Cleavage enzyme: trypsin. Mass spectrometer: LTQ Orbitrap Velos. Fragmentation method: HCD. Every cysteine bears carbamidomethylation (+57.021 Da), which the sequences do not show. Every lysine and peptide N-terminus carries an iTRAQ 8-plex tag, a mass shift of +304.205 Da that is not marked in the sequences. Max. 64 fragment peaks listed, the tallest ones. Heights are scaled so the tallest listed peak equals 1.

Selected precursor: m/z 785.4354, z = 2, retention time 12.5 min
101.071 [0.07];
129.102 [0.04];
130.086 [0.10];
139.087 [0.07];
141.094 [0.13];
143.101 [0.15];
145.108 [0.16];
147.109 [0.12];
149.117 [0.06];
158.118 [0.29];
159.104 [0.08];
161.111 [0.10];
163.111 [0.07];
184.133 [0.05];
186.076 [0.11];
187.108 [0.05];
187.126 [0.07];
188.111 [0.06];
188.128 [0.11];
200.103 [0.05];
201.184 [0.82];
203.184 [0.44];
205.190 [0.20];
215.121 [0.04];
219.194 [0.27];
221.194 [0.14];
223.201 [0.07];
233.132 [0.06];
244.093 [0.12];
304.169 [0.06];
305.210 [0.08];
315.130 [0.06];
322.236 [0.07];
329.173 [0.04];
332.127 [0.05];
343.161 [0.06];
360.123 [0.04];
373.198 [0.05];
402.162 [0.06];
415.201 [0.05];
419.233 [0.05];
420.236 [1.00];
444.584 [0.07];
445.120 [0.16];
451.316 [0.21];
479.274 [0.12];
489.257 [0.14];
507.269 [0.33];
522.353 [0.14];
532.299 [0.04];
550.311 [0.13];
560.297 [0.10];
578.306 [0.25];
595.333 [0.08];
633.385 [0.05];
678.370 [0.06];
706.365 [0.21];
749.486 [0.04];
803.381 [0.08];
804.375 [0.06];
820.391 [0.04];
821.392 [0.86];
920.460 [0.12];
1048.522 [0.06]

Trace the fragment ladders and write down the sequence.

Precursor neutral mass is 1568.856 Da (m/z 785.4354, charge state 2+).

y series, read from the C-terminus, beginning at water plus a proton (19.018):
y1 451.316: +432.298 = K(+304.21)
y2 522.353: +71.037 = A
y4 749.486: +227.133 = a gap (could be A + R, or L/I + N, or Q + V, in either order)
Remainder from the last y ion to MH+: 820.38 = residues left unassigned

b ions in order from the N-terminus, measured from a proton (1.007):
b1 420.236: +419.229 = D with the terminal +304.21
b2 507.269: +87.033 = S
b3 578.306: +71.037 = A
b4 706.365: +128.059 = Q
b5 821.392: +115.027 = D
b6 920.460: +99.068 = V
b7 1048.522: +128.062 = Q
Remaining mass between the last b ion and MH+ - H2O: 503.33 = a gap (could be A + K(+304.21), in either order)

The match is the peptide DSAQDVQAK. Its calculated mass is 1568.862 Da.

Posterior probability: 0.99
Identified fragments: y1 451.32, y2 522.35, y4 749.49, y7²⁺ 532.30, b1 420.24, b2 507.27, b3 578.31, b4 706.37, b5 821.39, b6 920.46, b7 1048.52, y3-NH3 633.39, b2-H2O 489.26, b3-H2O 560.30, b5-H2O 803.38, b5-NH3 804.38, a2 479.27, a3 550.31, a4 678.37, internal AQ 200.10, internal QD 244.09, internal AQD 315.13, internal QDV 343.16, internal SAQD 402.16, immonium Q 101.07, tag ion 305.21